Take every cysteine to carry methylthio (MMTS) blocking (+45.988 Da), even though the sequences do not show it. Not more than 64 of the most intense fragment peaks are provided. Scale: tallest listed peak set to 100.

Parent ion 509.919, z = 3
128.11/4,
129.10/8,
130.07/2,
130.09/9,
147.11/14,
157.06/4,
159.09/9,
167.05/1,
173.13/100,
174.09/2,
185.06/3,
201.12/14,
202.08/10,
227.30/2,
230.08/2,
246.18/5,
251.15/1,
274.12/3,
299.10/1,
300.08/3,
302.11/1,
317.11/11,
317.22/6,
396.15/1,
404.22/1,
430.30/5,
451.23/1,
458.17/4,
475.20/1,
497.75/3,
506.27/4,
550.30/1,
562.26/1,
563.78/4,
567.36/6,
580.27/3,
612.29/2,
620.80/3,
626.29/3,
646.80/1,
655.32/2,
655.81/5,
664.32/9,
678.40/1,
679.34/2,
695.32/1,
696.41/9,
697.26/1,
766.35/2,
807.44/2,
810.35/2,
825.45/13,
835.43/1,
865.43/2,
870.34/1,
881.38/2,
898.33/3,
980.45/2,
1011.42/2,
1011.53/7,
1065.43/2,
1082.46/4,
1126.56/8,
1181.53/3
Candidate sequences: {"SLSNDWEEHLAVK": "99%"}
Elemental formula: C67H102N18O23
Monoisotopic mass: 1526.7365 Da
Backbone bonds with an ion: 11 of 12
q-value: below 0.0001
Observed mass: 1526.735 Da
Order not fixed by the main ion series: S1-L2
Peak assignments:
y1 +K 147.11
y2 +V 246.18
y3 +A 317.22
y4 +L 430.30
y5 +H 567.36
y6 +E 696.41
y7 +E 825.45
y8 +W 1011.53
y8 2+ 506.27
y9 +D 1126.56
y9 2+ 563.78
y10 2+ +N 620.80
y11 2+ +S 664.32
b2 +SL 201.12
y1-H2O 129.10
y1-NH3 130.09
y6-H2O 678.40
y7-H2O 807.44
y7-H2O 2+ 404.22
y8-NH3 2+ 497.75
y10-NH3 2+ 612.29
y11-H2O 2+ 655.32
y11-NH3 2+ 655.81
a2 173.13
int. SN-CO 174.09
int. SN 202.08
int. ND 230.08
int. HL 251.15
int. DW-CO 274.12
int. SND-H2O 299.10
int. DW 302.11
int. SND 317.11
int. EEH 396.15
int. EHLA 451.23
imm. W 159.09

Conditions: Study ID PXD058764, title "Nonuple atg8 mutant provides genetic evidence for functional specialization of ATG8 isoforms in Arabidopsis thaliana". The sample was prepared from Arabidopsis thaliana. Experimental condition: strain: Col-0; material: seedlings, 7-day-old; extract: streptavidin pull-down of biotinylated proteins, on-bead trypsin digest. The proteins had been digested by trypsin. Instrument used: Orbitrap Exploris 480. Fragmentation used: HCD.